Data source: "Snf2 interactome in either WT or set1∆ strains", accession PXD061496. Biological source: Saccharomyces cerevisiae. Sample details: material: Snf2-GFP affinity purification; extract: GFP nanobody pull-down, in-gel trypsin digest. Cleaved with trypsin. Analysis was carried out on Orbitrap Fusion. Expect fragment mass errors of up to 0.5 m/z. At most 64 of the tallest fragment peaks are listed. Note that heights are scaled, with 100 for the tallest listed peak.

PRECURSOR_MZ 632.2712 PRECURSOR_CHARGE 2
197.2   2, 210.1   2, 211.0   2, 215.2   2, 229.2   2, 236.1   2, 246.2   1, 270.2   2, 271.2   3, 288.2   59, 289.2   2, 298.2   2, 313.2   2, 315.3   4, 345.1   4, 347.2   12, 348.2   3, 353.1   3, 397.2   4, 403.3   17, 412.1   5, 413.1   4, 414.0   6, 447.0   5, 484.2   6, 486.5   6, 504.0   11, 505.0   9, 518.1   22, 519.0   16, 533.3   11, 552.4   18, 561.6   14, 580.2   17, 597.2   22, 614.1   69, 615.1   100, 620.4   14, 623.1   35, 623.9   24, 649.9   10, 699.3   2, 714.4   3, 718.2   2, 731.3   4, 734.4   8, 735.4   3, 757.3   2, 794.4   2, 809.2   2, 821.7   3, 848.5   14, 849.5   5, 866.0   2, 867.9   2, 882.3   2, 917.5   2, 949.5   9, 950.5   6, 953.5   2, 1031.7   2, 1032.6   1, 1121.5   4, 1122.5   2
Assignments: y2 (347.2); y3 (533.3); y4 (620.4); y5 (734.4); y6 (848.5); y7 (949.5); y9 (1121.5); y9 2+ (561.6); y10 2+ (597.2); b4 (315.3); b8 (731.3); b9 (917.5); y9-H2O 2+ (552.4); b8-NH3 (714.4); parent-H2O 2+ (623.1); y5 iso1 (735.4); y6 iso1 (849.5); y7 iso1 (950.5); y9 iso1 (1122.5)
Likeliest peptide: AAGDTNNSWD[Carbamidomethyl]R
Posterior probability: 0.70